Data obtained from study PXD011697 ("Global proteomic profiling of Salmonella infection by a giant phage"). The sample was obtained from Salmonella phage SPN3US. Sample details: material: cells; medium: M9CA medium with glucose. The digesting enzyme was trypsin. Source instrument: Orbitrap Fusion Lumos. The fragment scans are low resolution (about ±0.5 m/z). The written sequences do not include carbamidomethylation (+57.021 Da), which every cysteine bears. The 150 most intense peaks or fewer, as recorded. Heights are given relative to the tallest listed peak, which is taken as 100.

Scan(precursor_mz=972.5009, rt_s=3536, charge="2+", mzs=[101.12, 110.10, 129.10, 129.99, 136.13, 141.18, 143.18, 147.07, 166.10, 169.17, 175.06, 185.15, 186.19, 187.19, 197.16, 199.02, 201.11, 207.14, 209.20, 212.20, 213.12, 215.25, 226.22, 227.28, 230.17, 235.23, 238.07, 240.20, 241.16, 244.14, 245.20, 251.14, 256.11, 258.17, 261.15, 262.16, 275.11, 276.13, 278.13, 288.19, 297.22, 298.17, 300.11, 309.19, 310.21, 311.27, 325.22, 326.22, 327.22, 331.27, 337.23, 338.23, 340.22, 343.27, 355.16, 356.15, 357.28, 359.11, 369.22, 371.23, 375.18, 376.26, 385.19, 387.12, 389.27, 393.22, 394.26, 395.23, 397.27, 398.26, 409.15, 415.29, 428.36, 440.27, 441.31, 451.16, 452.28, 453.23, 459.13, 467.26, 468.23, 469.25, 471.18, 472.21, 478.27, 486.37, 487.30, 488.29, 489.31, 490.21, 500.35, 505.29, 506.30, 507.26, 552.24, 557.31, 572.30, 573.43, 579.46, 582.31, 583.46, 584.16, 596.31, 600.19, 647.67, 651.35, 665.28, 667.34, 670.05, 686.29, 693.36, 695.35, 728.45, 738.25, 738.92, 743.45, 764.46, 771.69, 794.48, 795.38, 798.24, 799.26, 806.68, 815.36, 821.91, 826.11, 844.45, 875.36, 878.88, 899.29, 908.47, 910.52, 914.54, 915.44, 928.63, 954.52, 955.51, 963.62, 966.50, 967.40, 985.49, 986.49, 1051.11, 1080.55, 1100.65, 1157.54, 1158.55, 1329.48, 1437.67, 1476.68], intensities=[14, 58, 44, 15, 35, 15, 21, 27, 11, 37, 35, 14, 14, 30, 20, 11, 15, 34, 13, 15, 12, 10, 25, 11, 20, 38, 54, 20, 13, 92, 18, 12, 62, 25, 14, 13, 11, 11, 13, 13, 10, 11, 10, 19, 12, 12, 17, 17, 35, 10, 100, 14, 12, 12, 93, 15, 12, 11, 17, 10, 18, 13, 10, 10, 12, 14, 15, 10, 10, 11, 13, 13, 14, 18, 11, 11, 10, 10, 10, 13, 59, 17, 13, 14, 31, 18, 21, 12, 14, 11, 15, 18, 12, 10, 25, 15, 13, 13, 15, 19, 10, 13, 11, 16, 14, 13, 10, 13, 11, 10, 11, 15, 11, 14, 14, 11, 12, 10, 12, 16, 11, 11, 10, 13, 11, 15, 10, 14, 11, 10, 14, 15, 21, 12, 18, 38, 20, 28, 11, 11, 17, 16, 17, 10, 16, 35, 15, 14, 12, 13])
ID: (+26)-AASVIFGDGKPHSVTFER, probable, 90%
Calculated mass: 1942.9901 Da
Share of listed intensity explained: 31%
Backbone bonds with an ion: 12 of 17
Source protein: Uncharacterized protein (SPN3US_0201, G5DEU4)
Protein positions: 170-187
Organism: Salmonella phage
Precursor neutral mass: 1942.987 Da
Assignments: {"337.23": "b4-H2O+", "355.16": "b4+", "256.11": "b3+", "468.23": "b5+", "110.10": "Imm-H", "238.07": "b3-H2O+", "954.52": "b10-H2O+", "169.17": "b2+", "327.22": "a4+", "1157.54": "y10+", "175.06": "y1+", "963.62": "p-H2O++", "552.24": "y4+", "955.51": "b10-H2O+ isotope", "440.27": "a5+", "469.25": "b5+ isotope", "1100.65": "y9+", "356.15": "b4+ isotope", "579.46": "y10++", "1158.55": "y10+ isotope", "738.25": "y6+", "875.36": "y7+", "1476.68": "y13+", "651.35": "y5+", "451.16": "y3+", "844.45": "b9+"}